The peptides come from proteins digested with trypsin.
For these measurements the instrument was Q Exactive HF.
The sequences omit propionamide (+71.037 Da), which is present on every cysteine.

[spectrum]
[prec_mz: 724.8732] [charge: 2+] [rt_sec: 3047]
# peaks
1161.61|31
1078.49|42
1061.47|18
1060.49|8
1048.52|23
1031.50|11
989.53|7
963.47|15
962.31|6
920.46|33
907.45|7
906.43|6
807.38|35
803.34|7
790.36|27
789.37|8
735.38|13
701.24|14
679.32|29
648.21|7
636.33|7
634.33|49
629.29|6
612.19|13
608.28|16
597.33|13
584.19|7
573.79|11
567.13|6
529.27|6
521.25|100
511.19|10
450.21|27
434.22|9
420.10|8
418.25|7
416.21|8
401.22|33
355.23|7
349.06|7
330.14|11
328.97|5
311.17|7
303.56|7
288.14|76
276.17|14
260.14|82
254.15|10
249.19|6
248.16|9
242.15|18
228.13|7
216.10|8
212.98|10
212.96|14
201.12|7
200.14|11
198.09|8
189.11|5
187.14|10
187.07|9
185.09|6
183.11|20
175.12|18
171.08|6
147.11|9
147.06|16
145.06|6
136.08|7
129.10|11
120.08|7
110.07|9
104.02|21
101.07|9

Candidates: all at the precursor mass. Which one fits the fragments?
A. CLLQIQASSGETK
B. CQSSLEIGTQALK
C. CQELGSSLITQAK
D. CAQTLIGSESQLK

Answer A: CLLQIQASSGETK. How many b and y ions does each candidate match? 13 for A, 1 for B, 1 for C and 1 for D.

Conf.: 0.99
Matched peaks:
147.11,y1
248.16,y2
434.22,y4
521.25,y5
608.28,y6
679.32,y7
807.38,y8
920.46,y9
1048.52,y10
1161.61,y11
288.14,b2
401.22,b3
529.27,b4
129.10,y1-H2O
416.21,y4-H2O
789.37,y8-H2O
790.36,y8-NH3
1031.50,y10-NH3
147.06,a1
260.14,a2
145.06,SG internal
187.07,GE internal
242.15,LQ internal
355.23,LLQ internal
101.07,immonium Q